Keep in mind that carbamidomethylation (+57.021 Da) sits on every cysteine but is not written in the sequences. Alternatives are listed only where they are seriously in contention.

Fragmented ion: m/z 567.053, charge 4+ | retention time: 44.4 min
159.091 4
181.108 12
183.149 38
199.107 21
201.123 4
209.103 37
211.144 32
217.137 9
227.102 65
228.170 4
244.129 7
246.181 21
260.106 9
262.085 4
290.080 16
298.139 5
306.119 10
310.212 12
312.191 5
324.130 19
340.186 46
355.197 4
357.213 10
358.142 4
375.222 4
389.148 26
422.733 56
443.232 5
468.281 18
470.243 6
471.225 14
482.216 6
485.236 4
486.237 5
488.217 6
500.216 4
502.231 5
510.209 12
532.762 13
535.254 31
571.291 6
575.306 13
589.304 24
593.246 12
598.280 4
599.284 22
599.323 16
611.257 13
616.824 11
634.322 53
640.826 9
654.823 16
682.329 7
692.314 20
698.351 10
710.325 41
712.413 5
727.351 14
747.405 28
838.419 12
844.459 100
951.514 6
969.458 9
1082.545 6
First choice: HADWTVKPEIMIPLVCEVK - secure
Molecular formula: C103H165N25O28S2 | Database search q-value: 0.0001 | Source protein: Pyruvate, phosphate dikinase (ppdK, A0AAQ2UFV3) | Residues: 698-716 | Taxon: Roseburia intestinalis | Measured neutral mass: 2264.183 Da | Order not shown by the fragments: H1-A2, P8-E9, V18-K19
Peak assignments: 844.46 is y7, 227.10 is internal PE, 422.73 is y7^2, 634.32 is y5, 340.19 is internal PEI, 710.33 is b6, 183.15 is internal IP-28, 209.10 is b2, 211.14 is internal IP, 535.25 is y4, 747.41 is y6, 389.15 is internal VCE, 589.30 is b10^2, 599.28 is internal PLVCE, 246.18 is y2, 199.11 is internal PE-28, 692.31 is b6-18, 324.13 is b3, 468.28 is internal KPEI, 654.82 is b11^2, 290.08 is internal CE, 471.23 is internal PEIM, 532.76 is b9^2, 611.26 is b5, 310.21 is internal PLV, 838.42 is b7, 593.25 is b5-18, 181.11 is a2, 510.21 is b4, 306.12 is b3-18, 357.21 is y3-18, 698.35 is internal PLVCEV, 260.11 is internal VC, 682.33 is a6, 470.24 is internal PLVC, 488.22 is internal VCEV, 482.22 is a4, 502.23 is internal DWTV, 228.17 is y2-18, 375.22 is y3, 201.12 is internal TV, 159.09 is Imm-W, 355.20 is internal KPE, 262.09 is internal CE-28

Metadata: Sample source (organism): Roseburia intestinalis L1-82. Experimental condition: strain: L1-82; genome: PRJNA30005; medium: YCFA with 0.5% glucose; time: mid-exponential phase. Digestion was done with trypsin. Run on Q Exactive, fragmented with HCD.